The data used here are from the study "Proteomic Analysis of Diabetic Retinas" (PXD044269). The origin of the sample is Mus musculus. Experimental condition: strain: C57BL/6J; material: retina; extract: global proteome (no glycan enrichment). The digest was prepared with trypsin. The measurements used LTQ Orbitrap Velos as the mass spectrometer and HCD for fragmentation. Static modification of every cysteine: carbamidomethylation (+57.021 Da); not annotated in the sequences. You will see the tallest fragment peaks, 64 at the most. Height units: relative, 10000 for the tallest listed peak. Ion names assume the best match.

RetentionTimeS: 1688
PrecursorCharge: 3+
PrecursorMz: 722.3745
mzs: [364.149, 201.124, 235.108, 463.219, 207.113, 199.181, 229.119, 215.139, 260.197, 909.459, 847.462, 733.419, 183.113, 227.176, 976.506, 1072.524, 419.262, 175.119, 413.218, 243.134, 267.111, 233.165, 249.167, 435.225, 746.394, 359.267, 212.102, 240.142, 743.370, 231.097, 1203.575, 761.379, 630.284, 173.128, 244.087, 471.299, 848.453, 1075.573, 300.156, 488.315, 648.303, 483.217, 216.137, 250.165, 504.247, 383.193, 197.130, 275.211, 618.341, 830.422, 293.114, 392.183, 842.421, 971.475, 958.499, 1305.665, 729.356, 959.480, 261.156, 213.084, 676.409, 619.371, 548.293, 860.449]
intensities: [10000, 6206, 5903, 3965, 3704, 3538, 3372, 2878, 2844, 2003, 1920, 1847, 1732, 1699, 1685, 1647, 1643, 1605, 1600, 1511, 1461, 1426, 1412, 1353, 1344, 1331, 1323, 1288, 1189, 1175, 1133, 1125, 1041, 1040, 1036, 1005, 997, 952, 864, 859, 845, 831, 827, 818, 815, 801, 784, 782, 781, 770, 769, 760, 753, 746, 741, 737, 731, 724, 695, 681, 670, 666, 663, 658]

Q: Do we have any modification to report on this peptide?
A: The answer is no.

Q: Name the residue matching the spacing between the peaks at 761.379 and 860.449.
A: The step is 99.070; valine (V) has residue mass 99.068 and matches it.

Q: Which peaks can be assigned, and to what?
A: y2 275.21; y4 419.26; y6 619.37; y7 676.41; y8 733.42; y9 847.46; y10 976.51; y11 1075.57; y13 1305.67; b6 648.30; b7 761.38; b8 860.45; y10-H2O 958.50; y10-NH3 959.48; b5-H2O 483.22; b6-H2O 630.28; b7-H2O 743.37; b10-H2O 1072.52

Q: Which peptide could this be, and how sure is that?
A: EKGADFLVTEVENGGSLGSKK (99%)

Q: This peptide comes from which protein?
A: Pyruvate kinase PKM (Pkm, P52480), residues 187 to 207.

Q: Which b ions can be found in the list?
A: b6, b7 and b8.

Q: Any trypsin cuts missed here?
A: Missed cleavages: 2; C-terminal to K2 and K20.